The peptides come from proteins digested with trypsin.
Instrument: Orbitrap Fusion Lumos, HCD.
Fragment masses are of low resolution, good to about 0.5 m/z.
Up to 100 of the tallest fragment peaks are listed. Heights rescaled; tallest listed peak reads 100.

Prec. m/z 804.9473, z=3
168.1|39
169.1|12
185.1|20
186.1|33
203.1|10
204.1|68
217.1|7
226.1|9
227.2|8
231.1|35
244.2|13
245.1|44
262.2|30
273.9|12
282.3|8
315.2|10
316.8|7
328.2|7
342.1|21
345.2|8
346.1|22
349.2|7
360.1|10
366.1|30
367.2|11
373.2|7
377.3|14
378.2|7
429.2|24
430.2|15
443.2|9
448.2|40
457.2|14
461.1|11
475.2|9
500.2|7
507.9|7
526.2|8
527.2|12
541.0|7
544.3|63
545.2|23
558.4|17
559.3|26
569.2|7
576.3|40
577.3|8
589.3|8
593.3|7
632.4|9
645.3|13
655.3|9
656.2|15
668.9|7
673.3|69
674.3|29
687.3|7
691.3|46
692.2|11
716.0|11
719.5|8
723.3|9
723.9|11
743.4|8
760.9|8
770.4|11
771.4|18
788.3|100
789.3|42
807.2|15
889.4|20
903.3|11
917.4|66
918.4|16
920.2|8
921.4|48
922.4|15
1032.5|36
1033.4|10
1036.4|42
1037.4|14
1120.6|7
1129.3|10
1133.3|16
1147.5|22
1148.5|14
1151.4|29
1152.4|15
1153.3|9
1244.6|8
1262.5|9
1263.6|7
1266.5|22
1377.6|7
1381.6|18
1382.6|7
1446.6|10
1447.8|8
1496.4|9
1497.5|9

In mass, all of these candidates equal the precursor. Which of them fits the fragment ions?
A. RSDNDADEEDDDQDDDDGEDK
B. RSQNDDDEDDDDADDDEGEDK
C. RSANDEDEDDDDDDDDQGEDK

Best fit: C
Matched b and y ion counts: 16 for A, 11 for B and 24 for C.

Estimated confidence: 0.99
Assigned peaks:
| m/z | ion |
|---|---|
| 262.2 | y2 |
| 448.2 | y4 |
| 576.3 | y5 |
| 921.4 | y8 |
| 1036.4 | y9 |
| 1151.4 | y10 |
| 1266.5 | y11 |
| 1381.6 | y12 |
| 1496.4 | y13 |
| 244.2 | b2 |
| 315.2 | b3 |
| 429.2 | b4 |
| 544.3 | b5 |
| 673.3 | b6 |
| 788.3 | b7 |
| 917.4 | b8 |
| 1032.5 | b9 |
| 1147.5 | b10 |
| 1262.5 | b11 |
| 1377.6 | b12 |
| 245.1 | y2-NH3 |
| 373.2 | y3-H2O |
| 559.3 | y5-NH3 |
| 226.1 | b2-H2O |
| 526.2 | b5-H2O |
| 527.2 | b5-NH3 |
| 655.3 | b6-H2O |
| 770.4 | b7-H2O |
| 771.4 | b7-NH3 |
| 645.3 | a6 |
| 889.4 | a8 |
| 691.3 | y6 or y12^2 |
| 1129.3 | y20^2 or b10-H2O |
| 545.2 | b5 M+1 |
| 577.3 | y5 M+1 |
| 789.3 | b7 M+1 |
| 918.4 | b8 M+1 |
| 922.4 | y8 M+1 |
| 1033.4 | b9 M+1 |
| 1037.4 | y9 M+1 |
| 1148.5 | b10 M+1 |
| 1152.4 | y10 M+1 |
| 1263.6 | b11 M+1 |
| 1382.6 | y12 M+1 |
| 1497.5 | y13 M+1 |